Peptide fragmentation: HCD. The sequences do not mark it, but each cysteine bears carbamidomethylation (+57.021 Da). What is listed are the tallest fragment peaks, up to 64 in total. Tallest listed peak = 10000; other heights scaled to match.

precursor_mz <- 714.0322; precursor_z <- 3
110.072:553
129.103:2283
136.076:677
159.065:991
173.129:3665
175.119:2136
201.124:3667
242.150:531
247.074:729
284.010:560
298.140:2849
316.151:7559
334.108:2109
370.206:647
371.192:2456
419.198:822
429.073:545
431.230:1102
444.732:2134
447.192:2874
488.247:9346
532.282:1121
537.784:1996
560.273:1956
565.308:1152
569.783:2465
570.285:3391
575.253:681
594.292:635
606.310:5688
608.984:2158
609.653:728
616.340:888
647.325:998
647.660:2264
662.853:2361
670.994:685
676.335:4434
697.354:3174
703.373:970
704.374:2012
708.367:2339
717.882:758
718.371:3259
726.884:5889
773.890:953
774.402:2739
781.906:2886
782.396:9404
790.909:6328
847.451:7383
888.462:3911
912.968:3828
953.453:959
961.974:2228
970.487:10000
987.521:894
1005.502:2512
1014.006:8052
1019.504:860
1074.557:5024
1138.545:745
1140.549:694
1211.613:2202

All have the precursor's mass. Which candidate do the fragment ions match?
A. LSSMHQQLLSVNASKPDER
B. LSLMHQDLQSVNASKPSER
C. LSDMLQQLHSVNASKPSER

The answer is C. The b and y ions that match come to 5 for A, 13 for B and 23 for C.

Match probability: 0.99
Ion assignments:
| m/z | ion |
|---|---|
| 175.119 | y1 |
| 488.247 | y4 |
| 616.340 | y5 |
| 703.373 | y6 |
| 774.402 | y7 |
| 888.462 | y8 |
| 444.732 | y8 2+ |
| 987.521 | y9 |
| 1074.557 | y10 |
| 537.784 | y10 2+ |
| 1211.613 | y11 |
| 606.310 | y11 2+ |
| 662.853 | y12 2+ |
| 726.884 | y13 2+ |
| 790.909 | y14 2+ |
| 847.451 | y15 2+ |
| 912.968 | y16 2+ |
| 608.984 | y16 3+ |
| 970.487 | y17 2+ |
| 647.325 | y17 3+ |
| 1014.006 | y18 2+ |
| 676.335 | y18 3+ |
| 201.124 | b2 |
| 316.151 | b3 |
| 447.192 | b4 |
| 560.273 | b5 |
| 717.882 | y13-H2O 2+ |
| 718.371 | y13-NH3 2+ |
| 781.906 | y14-H2O 2+ |
| 782.396 | y14-NH3 2+ |
| 961.974 | y17-NH3 2+ |
| 1005.502 | y18-NH3 2+ |
| 298.140 | b3-H2O |
| 173.129 | a2 |
| 419.198 | a4 |
| 532.282 | a5 |
| 708.367 | prec-NH3 3+ |
| 242.150 | int(LQ) |
| 247.074 | int(DM) |
| 334.108 | int(SDM) |
| 370.206 | int(LQQ) |
| 110.072 | Imm-H |
| 647.660 | y17 3+ isotope |